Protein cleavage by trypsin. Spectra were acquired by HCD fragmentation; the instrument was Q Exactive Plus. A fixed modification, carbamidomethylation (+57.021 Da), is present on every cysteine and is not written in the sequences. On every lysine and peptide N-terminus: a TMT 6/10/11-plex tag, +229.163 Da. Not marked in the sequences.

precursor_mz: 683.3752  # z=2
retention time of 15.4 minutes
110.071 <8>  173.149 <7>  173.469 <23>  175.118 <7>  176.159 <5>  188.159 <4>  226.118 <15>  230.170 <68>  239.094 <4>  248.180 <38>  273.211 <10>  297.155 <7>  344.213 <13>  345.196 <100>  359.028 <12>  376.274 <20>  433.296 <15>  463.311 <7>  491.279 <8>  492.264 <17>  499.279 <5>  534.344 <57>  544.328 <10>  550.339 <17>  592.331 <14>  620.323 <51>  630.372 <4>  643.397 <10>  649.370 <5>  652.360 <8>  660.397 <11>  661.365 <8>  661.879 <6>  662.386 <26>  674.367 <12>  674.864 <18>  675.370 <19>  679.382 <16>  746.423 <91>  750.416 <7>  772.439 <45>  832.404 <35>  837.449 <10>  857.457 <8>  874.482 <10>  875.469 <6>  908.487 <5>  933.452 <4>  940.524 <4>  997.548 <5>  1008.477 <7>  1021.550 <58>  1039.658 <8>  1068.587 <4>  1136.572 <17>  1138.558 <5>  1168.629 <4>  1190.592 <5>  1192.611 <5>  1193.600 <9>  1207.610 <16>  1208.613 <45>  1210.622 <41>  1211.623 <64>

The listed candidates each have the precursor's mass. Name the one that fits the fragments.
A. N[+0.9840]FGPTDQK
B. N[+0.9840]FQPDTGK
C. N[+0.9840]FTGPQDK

Result: B, N[+0.9840]FQPDTGK. Per candidate, the matched b and y ions number 5 for A, 12 for B and 5 for C.

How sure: firm, 99%
Labelled peaks: 226.118 is int(QP), 230.170 is whole tag, 345.196 is b1, 376.274 is y1, 433.296 is y2, 492.264 is b2, 534.344 is y3, 592.331 is a3, 620.323 is b3, 649.370 is y4, 674.367 is precursor-H2O^2, 674.864 is precursor-NH3^2, 675.370 is precursor-NH3^2 13C, 746.423 is y5, 832.404 is b5, 857.457 is y6-NH3, 874.482 is y6, 933.452 is b6, 1021.550 is y7